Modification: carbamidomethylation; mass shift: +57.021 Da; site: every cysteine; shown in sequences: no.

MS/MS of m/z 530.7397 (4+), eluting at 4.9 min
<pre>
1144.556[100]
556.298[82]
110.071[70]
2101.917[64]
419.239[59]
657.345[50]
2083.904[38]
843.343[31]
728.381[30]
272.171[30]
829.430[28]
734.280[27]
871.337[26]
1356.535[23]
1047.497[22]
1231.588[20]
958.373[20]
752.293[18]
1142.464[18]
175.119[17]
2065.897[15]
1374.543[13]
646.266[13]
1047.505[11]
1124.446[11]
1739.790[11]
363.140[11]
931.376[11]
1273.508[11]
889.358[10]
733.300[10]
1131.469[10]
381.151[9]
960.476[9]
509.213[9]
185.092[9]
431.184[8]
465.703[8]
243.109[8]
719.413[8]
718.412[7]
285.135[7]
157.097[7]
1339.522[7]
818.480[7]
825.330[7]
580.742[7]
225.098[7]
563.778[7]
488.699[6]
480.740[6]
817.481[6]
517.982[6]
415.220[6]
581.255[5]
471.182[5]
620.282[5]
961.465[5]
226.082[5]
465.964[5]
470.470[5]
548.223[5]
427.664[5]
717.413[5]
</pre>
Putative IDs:
1. ENHGQADHSPSMTATHFPR, probability 99%
Precursor mass error: +0.3 ppm | Intensity explained: 68% | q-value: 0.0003 | Observed mass: 2118.930 Da
Ions assigned:
ion	m/z
immonium H	110.071
SP-CO internal	157.097
y1	175.119
SP internal	185.092
HS internal	225.098
b2-H2O	226.082
y2	272.171
HF internal	285.135
b3-H2O	363.140
b3	381.151
y7^2	415.220
y3	419.239
y8^2	480.740
b9^2	488.699
b5-H2O	548.223
y4	556.298
y10-H2O^2	563.778
b11^2	580.742
b12^2	646.266
y5	657.345
y6	728.381
b7-H2O	734.280
b7	752.293
y7	829.430
b8-H2O	871.337
b8	889.358
b9-H2O	958.373
y8	960.476
y9	1047.505
b11-H2O	1142.464
y10	1144.556
y11	1231.588
b12-H2O	1273.508
b13-H2O	1374.543
y16	1739.790

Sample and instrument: Digestion protease: trypsin. Instrument | Orbitrap Fusion Lumos.